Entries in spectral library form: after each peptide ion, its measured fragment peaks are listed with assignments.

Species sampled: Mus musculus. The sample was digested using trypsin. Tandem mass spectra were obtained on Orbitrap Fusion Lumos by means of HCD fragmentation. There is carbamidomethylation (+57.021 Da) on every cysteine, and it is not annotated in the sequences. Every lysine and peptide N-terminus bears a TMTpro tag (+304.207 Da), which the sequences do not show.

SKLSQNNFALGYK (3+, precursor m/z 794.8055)
136.076 60 Imm-Y
173.150 60
175.119 75
178.258 232
210.026 82
230.171 648
232.177 182
297.202 48
305.215 327 cleaved tag
323.226 209
388.289 181
392.248 104 b1
398.781 55
412.779 116 b2^2+
451.321 715 y1
455.323 65
469.320 109 b3^2+
512.836 153 b4^2+
515.283 48
517.288 53
562.869 82
576.866 130 b5^2+
614.385 333 y2
619.891 49
633.888 253 b6^2+
668.904 52
671.406 999 y3
676.913 190
682.396 63 b7-17^2+
690.411 50
690.910 735 b7^2+
741.937 84
742.441 84
750.446 390
755.931 76 b8-17^2+
764.443 419 b8^2+
764.945 445 b8^2+ isotope
777.952 75
781.512 76
784.491 507 y4
789.464 70
791.452 109 b9-17^2+
799.963 321 b9^2+
800.464 363 b9^2+ isotope
824.550 118 b2
855.527 371 y5
857.003 56
869.547 49
885.013 69 b11^2+
937.637 86 b3
1002.596 163 y6
1077.611 57
1105.632 61
1106.637 85
1111.643 109
1112.137 195
1113.650 170
1116.639 54 y7
1220.673 65
1223.679 51
1224.690 67
1225.692 75
1343.766 51
1445.780 73 y10
Reliability: 0.99

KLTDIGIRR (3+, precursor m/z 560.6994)
112.087 60 Imm-R-17
157.109 62 y1-18
158.093 39 y1-17
175.119 999 y1
230.171 160
305.215 55 cleaved tag
307.709 203 y5^2+
369.263 77 b1^2+
440.300 99 int IGIR
458.310 169
502.661 41
508.665 314
533.843 358 b4^2+
540.688 250
546.692 77
554.379 92
554.695 207 p-18^3+
555.025 376 p-17^3+
572.390 42
596.401 52
597.385 134 y5-17
614.412 418 y5
618.896 119 b6^2+
675.435 67 b7^2+
682.428 53
683.432 71
683.933 115
684.434 165
684.936 178
725.964 61
730.460 41
730.962 47
731.466 60
731.966 98
732.469 168
739.491 56
740.973 53
741.473 58
744.966 45
745.466 48
751.967 89
752.973 168
753.480 391
760.477 190
761.481 221
761.983 468
762.484 693
776.482 41
906.544 42
908.552 54
909.553 98
910.555 122
911.562 129
1066.679 84 b4
1193.732 39
1213.750 45
1307.811 46
1347.831 46
1348.833 73
1349.842 96
1352.826 52
1365.831 44
1367.839 66
1369.852 59
Reliability: 0.99

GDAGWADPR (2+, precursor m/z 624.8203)
102.055 13
110.071 39
112.087 10 Imm-R-17
115.087 13
140.082 11
158.092 22 y1-17
175.119 168 y1
178.053 15
178.263 72
210.025 42
230.171 37
254.162 26 y2-18
255.145 69 y2-17
272.172 999 y2
305.215 32 cleaved tag
323.226 12
348.257 17
362.237 11 b1
375.236 15
377.222 13
404.283 27
418.300 10
451.321 22
477.263 57 b2
488.321 22
519.332 15
548.303 27 b3
575.347 12
605.320 36 b4
608.864 20
616.379 32
653.359 11
743.436 11
748.377 31
753.437 29
763.407 29 a5
772.374 18 y7
791.400 28 b5
811.425 10
862.441 25 b6
877.423 14
977.466 240 b7
1091.508 19
1120.510 10
Reliability: 0.99

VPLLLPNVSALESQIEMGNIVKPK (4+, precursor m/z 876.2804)
120.081 51
178.262 138
184.108 35 int PN-28
212.103 340 int PN
230.170 72
243.134 40 int LE
248.194 33
283.176 89
305.214 144 cleaved tag
311.171 172 int PNV
323.225 63
348.257 470
352.162 44
364.255 39
366.266 43
376.288 79 a1
380.193 126
388.288 119
398.203 62 int PNVS
403.280 48
404.283 679 b1
420.797 44
428.220 35
451.230 65
451.320 197 y1
458.224 31 int LESQ
461.302 40
490.842 115 y3^2+
530.363 49 y2-18
532.380 47 int VK
540.375 131 y4^2+
547.371 61
548.373 660 y2
575.879 159
587.332 43
596.915 40 y5^2+
614.419 241 b3
653.939 61 y6^2+
682.449 117 y7^2+
699.508 38 a4
711.371 44
727.504 499 b4
747.969 120 y8^2+
792.489 34
812.490 167 y9^2+
812.591 37 a5
816.523 46
839.584 63
840.588 999 b5
858.457 50
869.036 90 y10^2+
933.063 33 y11^2+
947.565 39
955.550 36
976.580 66 y12^2+
980.672 105 y3
1041.101 41 y13^2+
1051.682 48 b7
1076.611 56
1079.747 66 y4
1097.633 38 y14^2+
1150.748 39 b8
1189.688 39
1363.882 33 y7
Reliability: 0.99

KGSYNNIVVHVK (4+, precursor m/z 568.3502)
110.071 250 Imm-H
136.076 50 Imm-Y
166.061 19
178.257 56
178.267 25
209.140 82 int VH-28
230.170 124
232.177 25
237.135 105 int VH
305.214 80 cleaved tag
323.225 131
336.204 35 int VVH
344.227 189 y3^2+
369.262 28 b1^2+
373.565 22
388.288 50
393.762 48 y4^2+
419.236 21
424.912 75
441.289 124 b3^2+
450.318 26
451.320 560 y1
452.284 36
472.533 24
477.319 22
491.313 35
508.824 19
522.821 91 b4^2+
531.329 19
549.388 19
550.389 413 y2
559.845 36
564.404 22
579.343 30
579.843 287 b5^2+
584.328 20
622.867 98
628.351 50 b6-17^2+
636.362 92
636.864 999 b6^2+
670.895 19
678.906 26
679.408 142
684.413 37
684.892 25 b7-17^2+
687.448 270 y3
692.911 37
693.406 473 b7^2+
704.420 19
704.755 31
706.095 51
728.943 25
742.443 20
742.940 291 b8^2+
786.516 166 y4
792.474 110 b9^2+
819.455 38
885.584 63 y5
906.531 33
975.551 135
978.562 147
979.567 167
1115.594 20
1116.594 27
Reliability: 0.99